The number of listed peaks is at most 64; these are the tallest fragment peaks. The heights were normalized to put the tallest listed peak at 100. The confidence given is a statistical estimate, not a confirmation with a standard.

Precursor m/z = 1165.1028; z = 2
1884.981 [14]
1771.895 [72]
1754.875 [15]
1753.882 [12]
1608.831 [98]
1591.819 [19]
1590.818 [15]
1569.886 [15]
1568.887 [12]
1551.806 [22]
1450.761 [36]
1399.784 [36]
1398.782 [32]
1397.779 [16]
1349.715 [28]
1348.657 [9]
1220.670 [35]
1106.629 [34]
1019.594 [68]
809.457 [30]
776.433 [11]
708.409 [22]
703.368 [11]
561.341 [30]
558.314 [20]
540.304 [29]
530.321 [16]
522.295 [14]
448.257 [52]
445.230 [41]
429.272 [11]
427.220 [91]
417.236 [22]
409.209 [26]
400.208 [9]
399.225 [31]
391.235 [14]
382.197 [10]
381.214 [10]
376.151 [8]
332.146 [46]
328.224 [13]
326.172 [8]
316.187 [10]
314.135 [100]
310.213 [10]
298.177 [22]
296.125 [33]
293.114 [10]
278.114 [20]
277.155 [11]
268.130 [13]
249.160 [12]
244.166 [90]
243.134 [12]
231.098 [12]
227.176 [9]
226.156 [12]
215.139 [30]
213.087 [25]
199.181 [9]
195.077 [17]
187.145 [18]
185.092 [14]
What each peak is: [(244.17, "y2"), (391.24, "y3"), (448.26, "y4"), (561.34, "y5"), (708.41, "y6"), (809.46, "y7"), (1019.59, "y9"), (1106.63, "y10"), (1220.67, "y11"), (1349.72, "y12"), (1450.76, "y13"), (1551.81, "y14"), (1608.83, "y15"), (1771.90, "y16"), (1884.98, "y17"), (231.10, "b2"), (332.15, "b3"), (445.23, "b4"), (558.31, "b5"), (226.16, "y2-18"), (1590.82, "y15-18"), (1753.88, "y16-18"), (1754.88, "y16-17"), (213.09, "b2-18"), (314.14, "b3-18"), (427.22, "b4-18"), (540.30, "b5-18"), (703.37, "b6-18"), (417.24, "a4"), (530.32, "a5"), (185.09, "SP internal"), (187.15, "TL-28 internal"), (199.18, "LL-28 internal"), (215.14, "TL internal"), (227.18, "LL internal"), (249.16, "LY-28 internal"), (277.16, "LY internal"), (298.18, "SPL internal"), (310.21, "TLL-18 internal"), (316.19, "TTL internal"), (328.22, "TLL internal"), (399.23, "SPLT internal"), (429.27, "TTLL internal"), (1591.82, "y15-18 isotope")]
Best hit: ETTLLYGTTENSPLTFLGFPK
Estimated probability: 0.99
Modified residues: none
Formula: C108H165N23O34
Calculated mass: 2328.1889 Da
Precursor mass error: +0.9 ppm
Share of listed intensity explained: 81%
Protein: Medium-chain acyl-CoA ligase ACSF2, mitochondrial (LOC127356503, A0A8P4KM20)
Residues: 410-430
Organism: Dicentrarchus labrax
Order taken from the database: E1-T2, P13-L14, P20-K21

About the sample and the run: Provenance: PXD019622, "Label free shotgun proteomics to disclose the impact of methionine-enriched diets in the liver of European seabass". The sample is from Dicentrarchus labrax. Conditions of this sample: material: liver; time: 85 days of feeding. Protease used: trypsin. Instrument | Q Exactive.